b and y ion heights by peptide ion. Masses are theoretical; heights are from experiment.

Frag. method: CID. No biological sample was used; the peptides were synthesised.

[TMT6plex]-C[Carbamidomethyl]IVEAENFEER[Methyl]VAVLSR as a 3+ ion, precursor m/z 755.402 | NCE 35
• 262.151 / 60 y2
• 273.174 / 10 y5++
• 375.235 / 120 y3
• 390.201 / 320 b1
• 407.767 / 420 y7++
• 472.288 / 559 y8++
• 474.303 / 100 y4
• 503.285 / 370 b2
• 536.809 / 50 y9++
• 545.341 / 350 y5
• 602.353 / 420 b3
• 610.343 / 90 y10++
• 644.409 / 549 y6
• 667.365 / 999 y11++
• 731.396 / 889 b4
• 767.405 / 589 y13++
• 802.433 / 330 b5
• 810.898 / 130 b11++
• 814.526 / 70 y7
• 831.926 / 260 y14++
• 860.432 / 160 b12++
• 881.460 / 549 y15++
• 895.951 / 659 b13++
• 931.476 / 609 b6
• 938.002 / 779 y16++
• 943.568 / 40 y8
• 945.485 / 809 b14++
• 1002.027 / 509 b15++
• 1045.519 / 839 b7
• 1072.611 / 30 y9
• 1192.587 / 80 b8
• 1321.630 / 529 b9
• 1333.722 / 20 y11
• 1450.672 / 130 b10

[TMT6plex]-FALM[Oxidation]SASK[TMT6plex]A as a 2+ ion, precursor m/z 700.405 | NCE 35
• 377.239 / 250 b1
• 420.228 / 60 y6++
• 447.313 / 120 y2
• 448.276 / 300 b2
• 476.770 / 10 y7++
• 512.289 / 10 y8++
• 534.345 / 200 y3
• 561.360 / 370 b3
• 605.382 / 160 y4
• 655.881 / 999 b8++
• 692.414 / 819 y5
• 708.395 / 50 b4
• 795.427 / 70 b5
• 839.449 / 170 y6
• 866.464 / 90 b6
• 952.534 / 100 y7
• 953.496 / 120 b7
• 1023.571 / 160 y8

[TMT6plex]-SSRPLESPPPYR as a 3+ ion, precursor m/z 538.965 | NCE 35
• 175.119 / 110 y1
• 266.648 / 50 y4++
• 280.671 / 130 b3++
• 315.174 / 60 y5++
• 317.202 / 30 b1
• 329.198 / 30 b4++
• 338.182 / 20 y2
• 358.690 / 10 y6++
• 385.740 / 50 b5++
• 404.234 / 30 b2
• 435.235 / 60 y3
• 450.261 / 559 b6++
• 479.753 / 210 y8++
• 493.777 / 839 b7++
• 528.280 / 30 y9++
• 532.288 / 100 y4
• 542.303 / 30 b8++
• 560.335 / 60 b3
• 590.830 / 320 b9++
• 629.341 / 490 y5
• 639.356 / 280 b10++
• 649.846 / 20 y11++
• 716.373 / 440 y6
• 720.888 / 999 b11++
• 845.415 / 80 y7
• 899.515 / 20 b6
• 958.499 / 20 y8
• 986.547 / 30 b7
• 1055.552 / 100 y9

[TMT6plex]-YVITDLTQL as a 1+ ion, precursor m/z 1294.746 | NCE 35
• 393.234 / 63 b1
• 492.302 / 147 b2
• 605.386 / 210 b3
• 706.434 / 168 b4
• 803.451 / 42 y7
• 821.461 / 999 b5
• 902.519 / 21 y8
• 934.545 / 389 b6
• 1035.592 / 431 b7
• 1163.651 / 84 b8

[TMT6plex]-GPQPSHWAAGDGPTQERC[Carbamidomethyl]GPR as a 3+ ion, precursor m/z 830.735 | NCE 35
• 287.192 / 10 b1
• 323.166 / 20 y5++
• 417.227 / 20 b6++
• 489.224 / 30 y4
• 510.267 / 30 b7++
• 512.303 / 40 b3
• 545.785 / 50 b8++
• 579.278 / 999 y10++
• 581.304 / 20 b9++
• 609.815 / 10 b10++
• 645.325 / 30 y5
• 667.328 / 30 b11++
• 696.388 / 30 b5
• 736.339 / 20 y14++
• 774.368 / 20 y6
• 794.889 / 190 b14++
• 833.447 / 20 b6
• 897.908 / 10 y16++
• 989.951 / 60 y18++
• 1001.490 / 30 b17++
• 1019.526 / 20 b7
• 1090.563 / 20 b8
• 1102.506 / 50 y20++
• 1157.548 / 70 y10
• 1158.542 / 80 b20++
• 1161.600 / 10 b9
• 1333.649 / 460 b11

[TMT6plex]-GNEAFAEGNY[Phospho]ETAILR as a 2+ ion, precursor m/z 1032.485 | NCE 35
• 401.287 / 200 y3
• 472.324 / 60 y4
• 530.277 / 370 b3
• 573.372 / 230 y5
• 601.314 / 400 b4
• 658.798 / 10 y11++
• 702.414 / 60 y6
• 732.332 / 10 y12++
• 748.383 / 569 b5
• 767.851 / 10 y13++
• 819.420 / 490 b6
• 832.372 / 30 y14++
• 889.393 / 10 y15++
• 945.444 / 120 y7
• 948.462 / 989 b7
• 1005.484 / 110 b8
• 1059.487 / 50 y8
• 1116.509 / 999 y9
• 1119.527 / 110 b9
• 1245.551 / 80 y10
• 1316.588 / 549 y11
• 1362.557 / 80 b10
• 1463.657 / 260 y12
• 1491.599 / 140 b11
• 1534.694 / 300 y13
• 1592.647 / 20 b12
• 1663.736 / 90 y14
• 1776.768 / 120 b14
• 1777.779 / 70 y15
• 1889.852 / 140 b15

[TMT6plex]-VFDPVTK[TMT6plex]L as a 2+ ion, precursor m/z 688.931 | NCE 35
• 329.239 / 90 b1
• 476.307 / 60 b2
• 489.360 / 30 y2
• 590.407 / 130 y3
• 591.334 / 929 b3
• 623.384 / 120 b7++
• 786.529 / 999 y5
• 787.455 / 290 b5
• 901.556 / 60 y6
• 1048.624 / 130 y7

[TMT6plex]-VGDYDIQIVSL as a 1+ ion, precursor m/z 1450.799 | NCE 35
• 501.287 / 160 b3
• 664.350 / 50 b4
• 779.377 / 539 b5
• 892.461 / 240 b6
• 1020.520 / 609 b7
• 1133.604 / 789 b8
• 1232.672 / 999 b9
• 1319.704 / 260 b10

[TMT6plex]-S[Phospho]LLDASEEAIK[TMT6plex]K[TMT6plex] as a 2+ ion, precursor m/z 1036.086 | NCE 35
• 376.276 / 220 y1
• 397.169 / 20 b1
• 510.253 / 20 b2
• 588.374 / 30 y6++
• 623.337 / 40 b3
• 631.890 / 50 y7++
• 667.408 / 360 y8++
• 724.922 / 60 y9++
• 733.534 / 290 y2
• 738.364 / 320 b4
• 781.464 / 50 y10++
• 809.401 / 90 b5
• 838.006 / 170 y11++
• 846.618 / 160 y3
• 848.452 / 569 b11++
• 896.433 / 20 b6
• 917.655 / 250 y4
• 1046.697 / 150 y5
• 1154.518 / 90 b8
• 1175.740 / 100 y6
• 1225.555 / 50 b9
• 1262.772 / 170 y7
• 1333.809 / 999 y8
• 1338.639 / 120 b10
• 1448.836 / 170 y9
• 1561.920 / 90 y10
• 1675.004 / 50 y11
• 1695.897 / 110 b11

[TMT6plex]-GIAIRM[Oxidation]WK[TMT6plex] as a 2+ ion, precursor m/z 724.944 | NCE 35
• 287.192 / 272 b1
• 370.753 / 91 b5++
• 376.276 / 999 y1
• 400.276 / 363 b2
• 444.270 / 91 b6++
• 471.313 / 363 b3
• 489.791 / 182 y5++
• 525.310 / 182 y6++
• 537.310 / 91 b7++
• 562.355 / 636 y2
• 584.397 / 454 b4
• 709.390 / 818 y3
• 740.498 / 545 b5
• 865.492 / 182 y4
• 887.533 / 182 b6
• 1049.613 / 363 y6
• 1073.613 / 454 b7